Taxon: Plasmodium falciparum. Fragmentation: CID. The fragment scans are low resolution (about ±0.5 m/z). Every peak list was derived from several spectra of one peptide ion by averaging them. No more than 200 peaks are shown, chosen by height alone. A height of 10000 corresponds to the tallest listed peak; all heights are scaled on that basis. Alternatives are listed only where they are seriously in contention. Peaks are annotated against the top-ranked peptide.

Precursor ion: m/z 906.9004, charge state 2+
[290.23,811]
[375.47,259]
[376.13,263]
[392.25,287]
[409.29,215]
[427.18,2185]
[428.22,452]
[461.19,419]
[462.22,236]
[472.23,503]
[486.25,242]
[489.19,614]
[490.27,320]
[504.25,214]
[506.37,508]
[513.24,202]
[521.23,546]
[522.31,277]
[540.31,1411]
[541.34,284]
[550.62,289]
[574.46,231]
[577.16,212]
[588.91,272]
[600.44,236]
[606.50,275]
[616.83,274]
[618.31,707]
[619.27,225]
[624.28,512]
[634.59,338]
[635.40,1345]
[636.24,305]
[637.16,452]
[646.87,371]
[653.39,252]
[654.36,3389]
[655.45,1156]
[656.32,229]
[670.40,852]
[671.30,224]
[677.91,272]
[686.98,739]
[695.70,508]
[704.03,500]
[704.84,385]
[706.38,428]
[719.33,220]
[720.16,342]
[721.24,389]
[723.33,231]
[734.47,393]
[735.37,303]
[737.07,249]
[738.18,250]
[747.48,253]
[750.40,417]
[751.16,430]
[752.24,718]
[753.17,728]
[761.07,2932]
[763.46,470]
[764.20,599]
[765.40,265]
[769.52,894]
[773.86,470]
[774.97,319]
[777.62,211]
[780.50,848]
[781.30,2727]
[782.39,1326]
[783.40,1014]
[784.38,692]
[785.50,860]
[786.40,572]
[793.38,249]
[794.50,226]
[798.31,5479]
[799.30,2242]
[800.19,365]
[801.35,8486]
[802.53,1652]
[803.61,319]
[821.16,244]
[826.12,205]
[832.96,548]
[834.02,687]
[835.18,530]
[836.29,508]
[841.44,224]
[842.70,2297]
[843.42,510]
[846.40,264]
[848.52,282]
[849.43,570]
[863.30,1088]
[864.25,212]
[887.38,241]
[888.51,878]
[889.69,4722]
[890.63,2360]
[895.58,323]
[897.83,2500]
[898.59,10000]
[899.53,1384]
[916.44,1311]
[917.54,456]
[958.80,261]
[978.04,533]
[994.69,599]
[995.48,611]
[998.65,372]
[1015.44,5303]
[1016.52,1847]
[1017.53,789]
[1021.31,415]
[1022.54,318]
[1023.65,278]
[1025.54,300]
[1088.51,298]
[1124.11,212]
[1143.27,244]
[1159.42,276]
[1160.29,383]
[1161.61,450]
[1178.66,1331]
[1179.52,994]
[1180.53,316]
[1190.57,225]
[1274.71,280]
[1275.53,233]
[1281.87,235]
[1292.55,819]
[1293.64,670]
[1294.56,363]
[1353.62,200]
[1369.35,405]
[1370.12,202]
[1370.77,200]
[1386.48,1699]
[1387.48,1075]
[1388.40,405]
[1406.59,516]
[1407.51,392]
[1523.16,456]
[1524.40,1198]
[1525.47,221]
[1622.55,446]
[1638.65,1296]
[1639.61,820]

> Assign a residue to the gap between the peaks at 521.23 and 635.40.
The spacing comes out at 114.17. That corresponds to asparagine (N), residue mass 114.04.

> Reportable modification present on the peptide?
Yes, it carries acetylation on the N-terminus.

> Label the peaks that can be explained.
y2 +DR (290.23), y3 +H (427.18), y4 +I (540.31), y5 +N (654.36), y6 +F (801.35), y7 +D (916.44), y8 +V (1015.44), y9 +Y (1178.66), y10 +N (1292.55), y11 +N (1406.59), y12²⁺ +N (761.07), y13²⁺ +Y (842.70), b4 (521.23), b5 +N (635.40), b6 +Y (798.31), b9 +VDF (1159.42), b11 +NI (1386.48), b13 +HD (1638.65), b4-NH3 (504.25), b5-NH3 (618.31), b6-H2O (780.50), b6-NH3 (781.30), precursor-H2O²⁺ (897.83), y3 isotope (428.22), y4 isotope (541.34), b5-NH3 isotope (619.27), y5 isotope (655.45), b6-NH3 isotope (782.39), b6 isotope (799.30), y6 isotope (802.53), y7 isotope (917.54), y8 isotope (1016.52), y9 isotope (1179.52), y10 isotope (1293.64), b11 isotope (1387.48), y11 isotope (1407.51), b13 isotope (1639.61)

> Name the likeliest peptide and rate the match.
1. [Acetyl]-SYNNNYVDFNIHDR - 0.99